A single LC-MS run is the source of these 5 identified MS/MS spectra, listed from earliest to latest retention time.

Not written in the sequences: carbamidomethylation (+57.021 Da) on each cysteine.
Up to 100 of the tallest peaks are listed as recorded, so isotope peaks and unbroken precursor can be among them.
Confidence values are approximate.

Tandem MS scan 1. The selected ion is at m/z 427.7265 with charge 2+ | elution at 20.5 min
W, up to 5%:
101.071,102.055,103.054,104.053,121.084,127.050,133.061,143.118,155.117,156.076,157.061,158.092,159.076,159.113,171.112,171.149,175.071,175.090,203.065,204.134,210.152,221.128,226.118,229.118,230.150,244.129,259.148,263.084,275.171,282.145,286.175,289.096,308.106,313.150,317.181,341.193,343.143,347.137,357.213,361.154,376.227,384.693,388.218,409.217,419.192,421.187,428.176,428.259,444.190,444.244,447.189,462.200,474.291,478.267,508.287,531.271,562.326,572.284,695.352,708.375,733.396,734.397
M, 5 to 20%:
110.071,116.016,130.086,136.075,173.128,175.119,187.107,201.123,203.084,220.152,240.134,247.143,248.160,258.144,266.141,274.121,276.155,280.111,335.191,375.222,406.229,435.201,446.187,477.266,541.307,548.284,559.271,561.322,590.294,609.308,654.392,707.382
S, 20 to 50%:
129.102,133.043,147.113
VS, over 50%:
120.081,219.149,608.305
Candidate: FVMAASTK
Certainty: confident
Precursor mass error: +2.0 ppm; Backbone bonds with an ion: 6 of 7; Measured neutral mass: 853.438 Da; Order not fixed by the main ion series: F1-V2
Annotation: 104.053 (imm M), 120.081 (imm F), 121.084 (imm F isotope), 129.102 (y1-18), 130.086 (y1-17), 147.113 (y1), 159.076 (AS internal), 175.090 (MA-28 internal), 203.084 (MA internal), 219.149 (a2), 220.152 (a2 isotope), 230.150 (y2-18), 247.143 (b2), 248.160 (y2), 274.121 (MAA internal), 317.181 (y3-18), 335.191 (y3), 361.154 (MAAS internal), 388.218 (y4-18), 406.229 (y4), 477.266 (y5), 478.267 (y5 isotope), 590.294 (y6-18), 608.305 (y6), 609.308 (y6 isotope)

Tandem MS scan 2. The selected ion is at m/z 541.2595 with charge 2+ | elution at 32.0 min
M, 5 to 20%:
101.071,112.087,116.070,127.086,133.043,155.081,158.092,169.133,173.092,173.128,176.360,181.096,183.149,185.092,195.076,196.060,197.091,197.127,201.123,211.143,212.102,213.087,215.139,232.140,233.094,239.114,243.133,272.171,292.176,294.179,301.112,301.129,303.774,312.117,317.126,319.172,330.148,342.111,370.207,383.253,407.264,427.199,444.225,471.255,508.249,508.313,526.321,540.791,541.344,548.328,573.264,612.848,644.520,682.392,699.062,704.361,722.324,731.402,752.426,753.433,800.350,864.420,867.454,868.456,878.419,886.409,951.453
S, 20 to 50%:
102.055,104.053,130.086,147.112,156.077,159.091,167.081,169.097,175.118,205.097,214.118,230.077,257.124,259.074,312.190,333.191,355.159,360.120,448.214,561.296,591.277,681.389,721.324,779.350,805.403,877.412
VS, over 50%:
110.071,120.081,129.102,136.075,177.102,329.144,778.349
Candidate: GFVGCIESGR
Certainty: confident
Precursor mass error: +2.0 ppm; Backbone bonds with an ion: 8 of 9; Measured neutral mass: 1080.504 Da; Order not fixed by the main ion series: G1-F2
Annotation: 102.055 (imm E), 112.087 (imm R-17), 120.081 (imm F), 133.043 (imm C(cam)), 158.092 (y1-17), 175.118 (y1), 177.102 (a2), 205.097 (b2), 232.140 (y2), 317.126 (VGC internal), 319.172 (y3), 448.214 (y4), 561.296 (y5), 721.324 (y6), 722.324 (y6 isotope), 778.349 (y7), 779.350 (y7 isotope), 877.412 (y8), 878.419 (y8 isotope)

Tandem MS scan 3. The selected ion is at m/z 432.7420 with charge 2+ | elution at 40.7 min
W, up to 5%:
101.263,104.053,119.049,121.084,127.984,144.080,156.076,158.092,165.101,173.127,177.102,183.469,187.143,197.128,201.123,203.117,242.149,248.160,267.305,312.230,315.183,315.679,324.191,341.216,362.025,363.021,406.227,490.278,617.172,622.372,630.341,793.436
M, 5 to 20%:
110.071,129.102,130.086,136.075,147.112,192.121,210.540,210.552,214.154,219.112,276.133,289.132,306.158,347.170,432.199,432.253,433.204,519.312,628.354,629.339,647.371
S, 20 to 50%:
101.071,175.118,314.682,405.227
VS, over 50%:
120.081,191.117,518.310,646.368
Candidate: AFQLVMR
Certainty: confident
Precursor mass error: +0.8 ppm; Backbone bonds with an ion: 6 of 6; Measured neutral mass: 863.469 Da; Order not fixed by the main ion series: none
Annotation: 101.071 (imm Q), 104.053 (imm M), 120.081 (imm F), 121.084 (imm F isotope), 158.092 (y1-17), 175.118 (y1), 191.117 (a2), 192.121 (a2 isotope), 214.154 (QL-28 internal), 219.112 (b2), 242.149 (QL internal), 276.133 (FQ internal), 289.132 (y2-17), 306.158 (y2), 341.216 (QLV internal), 347.170 (b3), 405.227 (y3), 406.227 (y3 isotope), 518.310 (y4), 519.312 (y4 isotope), 629.339 (y5-17), 630.341 (y5-17 isotope), 646.368 (y5), 647.371 (y5 isotope), 793.436 (y6)

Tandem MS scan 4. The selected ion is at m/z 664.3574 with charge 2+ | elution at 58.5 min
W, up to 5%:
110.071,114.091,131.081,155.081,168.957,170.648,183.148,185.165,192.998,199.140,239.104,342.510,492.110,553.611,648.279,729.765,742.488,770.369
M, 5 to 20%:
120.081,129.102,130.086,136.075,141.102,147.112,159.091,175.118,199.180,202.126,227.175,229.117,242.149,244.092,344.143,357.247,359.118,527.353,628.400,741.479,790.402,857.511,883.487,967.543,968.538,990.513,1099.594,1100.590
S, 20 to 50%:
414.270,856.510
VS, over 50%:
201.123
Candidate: DIDQDLTLGPIK
Certainty: confident
Precursor mass error: -2.1 ppm; Backbone bonds with an ion: 9 of 11; Measured neutral mass: 1326.700 Da; Order not fixed by the main ion series: D1-I2, P10-I11
Annotation: 129.102 (y1-18), 130.086 (y1-17), 147.112 (y1), 155.081 (GP internal), 201.123 (a2), 202.126 (a2 isotope), 229.117 (b2), 244.092 (DQ internal), 344.143 (b3), 357.247 (y3), 359.118 (DQD internal), 414.270 (y4), 527.353 (y5), 628.400 (y6), 741.479 (y7), 742.488 (y7 isotope), 856.510 (y8), 857.511 (y8 isotope), 967.543 (y9-17), 968.538 (y9-17 isotope), 1099.594 (y10), 1100.590 (y10 isotope)

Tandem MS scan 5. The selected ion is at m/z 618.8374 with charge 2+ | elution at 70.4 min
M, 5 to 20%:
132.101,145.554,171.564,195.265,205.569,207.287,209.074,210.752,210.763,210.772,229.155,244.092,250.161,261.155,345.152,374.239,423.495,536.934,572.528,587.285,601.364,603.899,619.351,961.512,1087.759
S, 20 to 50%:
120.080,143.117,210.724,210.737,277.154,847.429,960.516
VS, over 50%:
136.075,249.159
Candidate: YLIDMLNIGGK
Certainty: confident
Precursor mass error: +1.5 ppm; Backbone bonds with an ion: 5 of 10; Measured neutral mass: 1235.660 Da; Order not fixed by the main ion series: Y1-L2, D4-M5, L6-N7, G9-K11
Annotation: 136.075 (imm Y), 249.159 (a2), 250.161 (a2 isotope), 261.155 (y3), 277.154 (b2), 374.239 (y4), 601.364 (y6), 847.429 (y8), 960.516 (y9), 961.512 (y9 isotope)

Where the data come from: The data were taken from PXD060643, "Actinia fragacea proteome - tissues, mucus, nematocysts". The sample material stems from Actinia fragacea. Experimental condition: extract: SDT buffer protein extract, trypsin digest. Enzyme used for proteolysis: trypsin. MS instrument: Q Exactive HF.